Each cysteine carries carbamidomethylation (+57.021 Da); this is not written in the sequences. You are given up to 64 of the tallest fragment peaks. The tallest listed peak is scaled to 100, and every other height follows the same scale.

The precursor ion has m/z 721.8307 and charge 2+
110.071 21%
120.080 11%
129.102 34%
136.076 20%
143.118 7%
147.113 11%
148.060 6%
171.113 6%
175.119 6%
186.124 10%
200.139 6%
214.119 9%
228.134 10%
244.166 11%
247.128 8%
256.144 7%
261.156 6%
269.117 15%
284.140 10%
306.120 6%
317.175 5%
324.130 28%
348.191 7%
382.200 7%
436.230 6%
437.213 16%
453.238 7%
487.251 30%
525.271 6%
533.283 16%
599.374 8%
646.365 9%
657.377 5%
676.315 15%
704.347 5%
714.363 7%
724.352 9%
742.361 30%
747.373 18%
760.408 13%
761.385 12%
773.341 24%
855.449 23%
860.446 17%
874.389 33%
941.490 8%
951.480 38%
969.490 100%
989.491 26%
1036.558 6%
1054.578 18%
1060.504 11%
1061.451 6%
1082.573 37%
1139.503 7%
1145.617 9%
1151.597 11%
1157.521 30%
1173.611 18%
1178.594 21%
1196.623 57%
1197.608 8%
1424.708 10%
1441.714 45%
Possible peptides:
1) GLDPWTGGGDPENK [highly likely, 90%]
Modified residues: none | Share of listed intensity explained: 18% | Backbone bonds with an ion: 7 of 13 | Neutral mass: 1441.647 Da
Peak identities: y1 at 147.113; y2 at 261.156; y4 at 487.251; y8 at 773.341; y9 at 874.389; y11 at 1157.521; b2 at 171.113; y1-H2O at 129.102; y11-H2O at 1139.503; a2 at 143.118

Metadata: Digestion protease: trypsin. For these measurements the instrument was Orbitrap Exploris 480.